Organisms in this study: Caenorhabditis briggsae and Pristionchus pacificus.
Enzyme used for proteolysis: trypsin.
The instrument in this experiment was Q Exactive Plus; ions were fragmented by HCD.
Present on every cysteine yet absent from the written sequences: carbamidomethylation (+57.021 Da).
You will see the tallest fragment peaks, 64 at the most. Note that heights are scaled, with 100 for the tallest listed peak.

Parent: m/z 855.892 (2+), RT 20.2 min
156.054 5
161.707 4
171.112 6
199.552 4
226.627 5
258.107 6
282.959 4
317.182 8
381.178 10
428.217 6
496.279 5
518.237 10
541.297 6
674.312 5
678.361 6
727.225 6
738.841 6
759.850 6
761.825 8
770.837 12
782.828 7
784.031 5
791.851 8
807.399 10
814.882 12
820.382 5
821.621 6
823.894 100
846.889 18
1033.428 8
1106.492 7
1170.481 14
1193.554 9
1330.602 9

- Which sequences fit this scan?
  AVEQLHEEQEHSM[Oxidation]K
Certainty: confident

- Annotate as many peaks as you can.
  823.894: precursor-64(2+)
846.889: precursor-18(2+)
1170.481: y9
770.837: y12(2+)
518.237: y4
381.178: y3
807.399: b7
1193.554: b10
1330.602: b11
1033.428: y8
761.825: y12-18(2+)
317.182: y3-64
782.828: b13(2+)
1106.492: y9-64
171.112: b2
678.361: b6
428.217: b4
738.841: y12-64(2+)
258.107: internal EQ
541.297: b5
820.382: y13(2+)

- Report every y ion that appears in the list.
  y3, y4, y8, y9, y12 and y13.

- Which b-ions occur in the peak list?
  b2, b4, b5, b6, b7, b10, b11 and b13.

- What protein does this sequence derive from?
  Paramyosin (unc-15, A8XEM5, Caenorhabditis briggsae), residues 693 to 706; it is shared, with other genes numbering 1.